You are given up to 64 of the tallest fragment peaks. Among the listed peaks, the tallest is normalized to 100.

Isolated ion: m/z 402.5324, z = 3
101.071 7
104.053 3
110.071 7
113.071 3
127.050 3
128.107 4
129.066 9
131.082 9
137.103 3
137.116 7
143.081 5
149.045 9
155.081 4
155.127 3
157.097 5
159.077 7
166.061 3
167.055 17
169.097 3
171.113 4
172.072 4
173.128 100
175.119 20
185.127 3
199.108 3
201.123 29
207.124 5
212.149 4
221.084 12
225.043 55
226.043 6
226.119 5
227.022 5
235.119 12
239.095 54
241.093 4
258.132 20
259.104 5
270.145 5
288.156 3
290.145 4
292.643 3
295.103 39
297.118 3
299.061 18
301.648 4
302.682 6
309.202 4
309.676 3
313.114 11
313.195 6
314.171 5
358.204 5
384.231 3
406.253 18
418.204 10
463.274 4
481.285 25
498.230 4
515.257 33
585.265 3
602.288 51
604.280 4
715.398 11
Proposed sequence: TGNSMPHPATGK[Label:13C(6)15N(2)]
Match confidence: firm
Runners-up: n/a
Error: +0.3 ppm; Intensity explained: 18%; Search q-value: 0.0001; Protein match: Treacle protein (TCOF1, Q13428); Residues: 135-146; Precursor neutral mass: 1204.575 Da; Order taken from the database: T1-G2, N3-M5
Fragment matches:
m/z 155.127: y1
m/z 212.149: y2
m/z 313.195: y3
m/z 384.231: y4
m/z 481.285: y5
m/z 309.676: y6 2+
m/z 715.398: y7
m/z 358.204: y7 2+
m/z 159.077: b2
m/z 137.116: y1-H2O
m/z 463.274: y5-H2O
m/z 515.257: y10-H2O 2+
m/z 131.082: a2
m/z 104.053: immonium M
m/z 110.071: immonium H

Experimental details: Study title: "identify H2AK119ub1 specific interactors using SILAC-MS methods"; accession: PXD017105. This sample is of Homo sapiens origin. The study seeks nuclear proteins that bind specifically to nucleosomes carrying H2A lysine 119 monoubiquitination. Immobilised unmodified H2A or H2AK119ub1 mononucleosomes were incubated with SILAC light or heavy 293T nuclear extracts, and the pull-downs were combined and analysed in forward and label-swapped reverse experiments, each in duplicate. Conditions of this sample: strain: HEK293T; material: nuclear extract pull-down; extract: mononucleosome pull-down, in-gel digest; bait: H2AK119ub1 mononucleosome and unmodified H2A mononucleosome mixed. The protease here was trypsin. Fragmentation: HCD; instrument: Q Exactive.